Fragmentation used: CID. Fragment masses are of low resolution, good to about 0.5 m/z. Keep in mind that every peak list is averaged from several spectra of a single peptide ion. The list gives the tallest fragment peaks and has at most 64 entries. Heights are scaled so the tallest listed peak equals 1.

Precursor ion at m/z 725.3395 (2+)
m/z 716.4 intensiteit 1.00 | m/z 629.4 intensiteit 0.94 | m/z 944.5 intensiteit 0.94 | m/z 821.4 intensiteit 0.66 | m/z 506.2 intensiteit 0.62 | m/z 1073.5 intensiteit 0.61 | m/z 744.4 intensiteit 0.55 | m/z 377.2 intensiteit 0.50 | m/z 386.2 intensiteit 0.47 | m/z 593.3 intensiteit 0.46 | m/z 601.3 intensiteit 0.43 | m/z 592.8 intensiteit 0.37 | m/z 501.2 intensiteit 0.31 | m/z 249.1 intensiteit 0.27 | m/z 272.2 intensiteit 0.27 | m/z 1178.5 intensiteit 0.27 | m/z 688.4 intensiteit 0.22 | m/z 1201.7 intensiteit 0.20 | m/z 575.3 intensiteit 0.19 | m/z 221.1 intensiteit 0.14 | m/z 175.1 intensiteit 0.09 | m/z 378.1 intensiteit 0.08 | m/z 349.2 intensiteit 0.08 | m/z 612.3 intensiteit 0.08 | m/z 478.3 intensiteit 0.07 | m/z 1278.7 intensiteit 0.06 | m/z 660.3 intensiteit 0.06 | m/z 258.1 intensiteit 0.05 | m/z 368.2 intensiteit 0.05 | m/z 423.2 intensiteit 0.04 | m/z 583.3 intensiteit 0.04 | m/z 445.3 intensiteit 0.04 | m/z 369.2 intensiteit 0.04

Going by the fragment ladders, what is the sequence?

With a charge of 2+, the precursor at m/z 725.3395 amounts to 1448.664 Da as a neutral molecule.

The y-ion series, read from the C-terminus, with a start of 19.018 (water plus a proton):
y1 175.1: +156.1 = R
y2 272.2: +97.1 = P
y3 386.2: +114.0 = N
y4 501.2: +115.0 = D
y5 629.4: +128.2 = K/Q
y6 744.4: +115.0 = D
y8 944.5: +200.1 = a gap consistent with A + E, or C + P, or L/I + S, or T + V
y9 1073.5: +129.0 = E
y10 1201.7: +128.2 = K/Q
Intact peptide (MH+) less the final y ion: 248.0 = a gap consistent with F + T, or M(+15.99) + T

Starting from a proton (1.007), the b series reads from the N-terminus:
b2 249.1: +248.1 = a gap consistent with F + T, or M(+15.99) + T
b3 377.2: +128.1 = K/Q
b4 506.2: +129.0 = E
b5 593.3: +87.1 = S
b7 821.4: +228.1 = a gap consistent with D + L/I, or E + V, or M + P, or N + N
b 1178.5: +357.1 = a gap of unknown composition
From the last b ion to the whole peptide (MH+ - H2O): 253.2 = a gap consistent with P + R

From b 593.3, y 744.4 and the neutral mass: 113.0 = L/I

These steps get as far as (248.1 Da)(K/Q)ESLD(K/Q)DNPR, leaving the gaps open. Read L as L or I.

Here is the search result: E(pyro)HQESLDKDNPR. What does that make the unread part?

The gap of 248.1 is E(pyro)H, calculated 248.091.
Whole peptide: calculated 1448.664 Da, measured 1448.664.

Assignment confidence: 0.99
Peaks accounted for: y1 = 175.1, a2 = 221.1, b2 = 249.1, y2 = 272.2, a3 = 349.2, y3-H2O = 368.2, b3 = 377.2, b3 isotope = 378.1, y3 = 386.2, a4 = 478.3, y4 = 501.2, b4 = 506.2, b5-H2O = 575.3, b5 = 593.3, y10++ = 601.3, y5-NH3 = 612.3, y5 = 629.4, b6-H2O = 688.4, precursor-H2O++ = 716.4, y6 = 744.4, b7 = 821.4, y8 = 944.5, y9 = 1073.5, b10 = 1178.5, y10 = 1201.7